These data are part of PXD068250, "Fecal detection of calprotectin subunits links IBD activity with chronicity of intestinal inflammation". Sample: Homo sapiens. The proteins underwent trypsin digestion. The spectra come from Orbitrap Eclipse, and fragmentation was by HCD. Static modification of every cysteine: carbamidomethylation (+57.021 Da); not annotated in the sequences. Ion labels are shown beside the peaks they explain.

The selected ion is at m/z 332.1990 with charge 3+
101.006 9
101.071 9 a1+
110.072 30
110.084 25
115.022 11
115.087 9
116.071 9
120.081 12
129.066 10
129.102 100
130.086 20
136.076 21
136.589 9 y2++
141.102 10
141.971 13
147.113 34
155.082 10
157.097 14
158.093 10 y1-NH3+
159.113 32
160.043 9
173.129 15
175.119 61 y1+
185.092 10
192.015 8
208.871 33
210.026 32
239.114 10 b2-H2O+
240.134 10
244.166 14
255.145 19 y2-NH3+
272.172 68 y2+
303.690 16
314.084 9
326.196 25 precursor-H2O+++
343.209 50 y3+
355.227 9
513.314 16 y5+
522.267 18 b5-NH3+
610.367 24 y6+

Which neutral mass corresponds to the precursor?
993.575 Da, found by subtracting 1.00728 from the m/z and multiplying the difference by 3.

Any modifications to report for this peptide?
The answer is no.

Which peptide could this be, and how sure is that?
QQKPGLAPR
Assignment confidence: confident, 99%
Also possible: nothing close